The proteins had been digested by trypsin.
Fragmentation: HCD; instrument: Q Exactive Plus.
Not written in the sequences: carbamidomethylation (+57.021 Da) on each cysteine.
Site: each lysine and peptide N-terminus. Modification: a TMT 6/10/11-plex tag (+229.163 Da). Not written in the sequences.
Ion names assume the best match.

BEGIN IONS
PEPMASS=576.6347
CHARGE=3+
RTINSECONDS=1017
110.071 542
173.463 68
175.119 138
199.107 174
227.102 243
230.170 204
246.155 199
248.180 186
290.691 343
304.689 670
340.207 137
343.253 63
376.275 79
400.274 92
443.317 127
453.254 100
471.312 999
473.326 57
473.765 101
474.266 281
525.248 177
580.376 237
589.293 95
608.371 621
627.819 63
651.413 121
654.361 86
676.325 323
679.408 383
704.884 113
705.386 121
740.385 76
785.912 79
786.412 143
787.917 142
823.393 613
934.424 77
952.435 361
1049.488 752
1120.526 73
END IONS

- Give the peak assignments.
  b3 = 471.312 | y9 = 1049.488 | b4^2 = 304.689 | b4 = 608.371 | y7 = 823.393 | H immonium = 110.071 | b5 = 679.408 | y8 = 952.435 | y6 = 676.325 | y4 = 474.266 | internal PE = 227.102 | a4 = 580.376 | tag ion = 230.170 | y2 = 246.155 | y9^2 = 525.248 | internal PE-CO = 199.107 | y1 = 175.119 | b5^2 = 340.207 | a3 = 443.317 | a5 = 651.413 | b7^2 = 453.254 | y5 = 589.293 | b2 = 400.274 | y8-H2O = 934.424 | y10 = 1120.526 | b1 = 343.253 | b10^2 = 627.819

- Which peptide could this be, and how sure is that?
    IGAHAPEFSDVEAR (0.99)

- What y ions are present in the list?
  y1, y2, y4, y5, y6, y7, y8, y9 and y10.

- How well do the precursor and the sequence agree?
  Calculated m/z: 576.6353; error: -1.1 ppm.